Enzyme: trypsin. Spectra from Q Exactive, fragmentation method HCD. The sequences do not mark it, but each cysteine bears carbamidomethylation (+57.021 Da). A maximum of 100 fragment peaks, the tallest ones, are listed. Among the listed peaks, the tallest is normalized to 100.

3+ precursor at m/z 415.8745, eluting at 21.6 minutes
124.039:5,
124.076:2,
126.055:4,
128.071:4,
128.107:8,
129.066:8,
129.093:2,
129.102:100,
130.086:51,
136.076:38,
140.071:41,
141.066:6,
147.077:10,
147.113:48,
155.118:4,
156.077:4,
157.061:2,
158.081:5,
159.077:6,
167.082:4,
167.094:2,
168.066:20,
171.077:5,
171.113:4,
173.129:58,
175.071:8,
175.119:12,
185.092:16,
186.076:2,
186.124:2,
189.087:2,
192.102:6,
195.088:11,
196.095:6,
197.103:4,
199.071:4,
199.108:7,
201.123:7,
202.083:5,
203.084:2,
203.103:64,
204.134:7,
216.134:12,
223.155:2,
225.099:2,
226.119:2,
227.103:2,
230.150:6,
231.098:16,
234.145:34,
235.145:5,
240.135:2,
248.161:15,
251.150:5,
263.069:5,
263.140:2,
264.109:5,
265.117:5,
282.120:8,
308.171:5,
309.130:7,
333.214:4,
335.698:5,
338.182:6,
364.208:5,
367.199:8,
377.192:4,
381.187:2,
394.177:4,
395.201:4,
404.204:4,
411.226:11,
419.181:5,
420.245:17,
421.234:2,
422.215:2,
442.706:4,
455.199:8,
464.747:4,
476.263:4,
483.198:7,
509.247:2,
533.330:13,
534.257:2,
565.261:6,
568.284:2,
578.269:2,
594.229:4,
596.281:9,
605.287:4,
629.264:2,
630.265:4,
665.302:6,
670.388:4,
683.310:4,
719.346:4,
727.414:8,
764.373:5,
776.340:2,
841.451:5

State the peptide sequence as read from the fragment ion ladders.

The 3+ precursor at m/z 415.8745 corresponds to a neutral mass of 1244.602 Da.

y ladder, starting at 19.018 for water plus a proton, read from the C-terminus:
y1 147.113: +128.095 = K
y2 234.145: +87.032 = S
y3 333.214: +99.069 = V
y4 420.245: +87.031 = S
y5 533.330: +113.085 = L/I
y6 670.388: +137.058 = H
y7 727.414: +57.026 = G
y8 841.451: +114.037 = N
Between the last y ion and the whole peptide (MH+): 404.16 = an unread stretch

Partial sequence: [404.16]NGHLSVSK. L = Leu or Ile.

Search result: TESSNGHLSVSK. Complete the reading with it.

404.16: TESS, 404.154 by calculation
The whole peptide comes to 1244.600 Da, against 1244.602 measured.

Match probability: 99%
Fragment assignments: y(1) (147.113) | y(2) (234.145) | y(3) (333.214) | y(4) (420.245) | y(5) (533.330) | y(6) (670.388) | y(6)(2+) (335.698) | y(7) (727.414) | y(7)(2+) (364.208) | y(8) (841.451) | y(8)(2+) (421.234) | y(9)(2+) (464.747) | b(2) (231.098) | y(1)-H2O (129.102) | y(1)-NH3 (130.086) | y(2)-H2O (216.134) | a(2) (203.103) | internal GHL (308.171) | internal NGH (309.130) | internal HLS (338.182) | internal GHLS (395.201) | internal NGHL (422.215)